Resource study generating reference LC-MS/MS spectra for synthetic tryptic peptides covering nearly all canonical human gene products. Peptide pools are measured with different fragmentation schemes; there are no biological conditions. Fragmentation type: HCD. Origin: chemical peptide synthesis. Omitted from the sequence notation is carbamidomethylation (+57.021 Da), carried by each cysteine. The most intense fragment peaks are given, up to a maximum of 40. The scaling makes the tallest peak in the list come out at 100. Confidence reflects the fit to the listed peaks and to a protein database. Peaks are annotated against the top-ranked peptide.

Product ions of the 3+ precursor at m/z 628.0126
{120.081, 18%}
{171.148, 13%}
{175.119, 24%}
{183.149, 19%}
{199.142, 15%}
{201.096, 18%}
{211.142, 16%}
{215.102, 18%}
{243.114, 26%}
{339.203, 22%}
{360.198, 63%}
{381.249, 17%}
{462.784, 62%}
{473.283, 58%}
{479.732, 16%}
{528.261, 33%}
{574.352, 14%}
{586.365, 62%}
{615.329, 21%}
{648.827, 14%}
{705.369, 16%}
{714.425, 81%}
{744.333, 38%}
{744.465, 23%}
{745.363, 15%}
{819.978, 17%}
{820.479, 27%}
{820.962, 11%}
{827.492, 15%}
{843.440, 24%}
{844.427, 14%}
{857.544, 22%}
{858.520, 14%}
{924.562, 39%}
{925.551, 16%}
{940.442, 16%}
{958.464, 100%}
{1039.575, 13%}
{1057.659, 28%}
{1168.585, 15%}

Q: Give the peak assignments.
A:
175.119 y1
183.149 internal PL-28
211.142 internal PL
215.102 internal VD
243.114 b4-17^2+
339.203 internal PLQ
360.198 y3
462.784 y8^2+
473.283 y4
479.732 b8^2+
528.261 b9^2+
586.365 y5
615.329 b5
648.827 b11^2+
705.369 b12^2+
714.425 y6
843.440 b7
924.562 y8
940.442 b8-18
958.464 b8
1039.575 y9
1168.585 b10

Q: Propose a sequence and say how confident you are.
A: MRVDIEVDPLQLLGQR, confident